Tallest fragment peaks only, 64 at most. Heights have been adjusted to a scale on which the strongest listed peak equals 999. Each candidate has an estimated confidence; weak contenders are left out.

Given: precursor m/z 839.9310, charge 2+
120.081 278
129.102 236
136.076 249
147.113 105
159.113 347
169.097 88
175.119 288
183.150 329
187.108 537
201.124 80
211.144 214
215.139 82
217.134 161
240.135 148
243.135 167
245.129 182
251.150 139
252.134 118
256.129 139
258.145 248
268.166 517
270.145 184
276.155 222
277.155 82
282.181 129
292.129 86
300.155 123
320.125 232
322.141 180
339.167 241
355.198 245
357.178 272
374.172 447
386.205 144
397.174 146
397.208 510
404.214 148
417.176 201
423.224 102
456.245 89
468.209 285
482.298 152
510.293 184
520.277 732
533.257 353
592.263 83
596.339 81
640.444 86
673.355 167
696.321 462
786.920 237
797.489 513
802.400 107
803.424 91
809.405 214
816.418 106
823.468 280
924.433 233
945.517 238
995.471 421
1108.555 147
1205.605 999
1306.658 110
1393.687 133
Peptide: VSVSTPIADIYEQEK (confidence 0.99)
Formula: C74H119N17O27 | Calculated monoisotopic mass: 1677.8461 Da | Precursor error: +0.8 ppm | Share of listed intensity explained: 54% | Bonds covered: 13 of 14 | Species: Homo sapiens | Order taken from the database: V1-S2
Interpreted peaks:
120.081 278 ?
129.102 236 y1-H2O
136.076 249 immonium Y
147.113 105 y1
159.113 347 a2
169.097 88 b2-H2O
175.119 288 ?
183.150 329 int. PI-CO
187.108 537 b2
201.124 80 ?
211.144 214 int. PI
215.139 82 ?
217.134 161 ?
240.135 148 ?
243.135 167 ?
245.129 182 ?
251.150 139 ?
252.134 118 ?
256.129 139 ?
258.145 248 y2-H2O
268.166 517 b3-H2O
270.145 184 ?
276.155 222 y2
277.155 82 int. IY
282.181 129 int. PIA
292.129 86 ?
300.155 123 int. IAD
320.125 232 ?
322.141 180 ?
339.167 241 ?
355.198 245 b4-H2O
357.178 272 ?
374.172 447 ?
386.205 144 y3-H2O
397.174 146 ?
397.208 510 int. PIAD
404.214 148 y3
417.176 201 ?
423.224 102 ?
456.245 89 b5-H2O
468.209 285 ?
482.298 152 ?
510.293 184 int. PIADI
520.277 732 ?
533.257 353 y4
592.263 83 ?
596.339 81 ?
640.444 86 ?
673.355 167 int. PIADIY
696.321 462 y5
786.920 237 ?
797.489 513 ?
802.400 107 ?
803.424 91 ?
809.405 214 y6
816.418 106 ?
823.468 280 ?
924.433 233 y7
945.517 238 ?
995.471 421 y8
1108.555 147 y9
1205.605 999 y10
1306.658 110 y11
1393.687 133 y12

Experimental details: This sample is of Homo sapiens origin. Conditions of this sample: clinical group: histologically normal; time: fetal; material: brain; extract: basic reversed-phase peptide fractionation; method: basic reversed-phase fractionation, LTQ Orbitrap Elite; fraction: 03. Fragment ions were generated by HCD.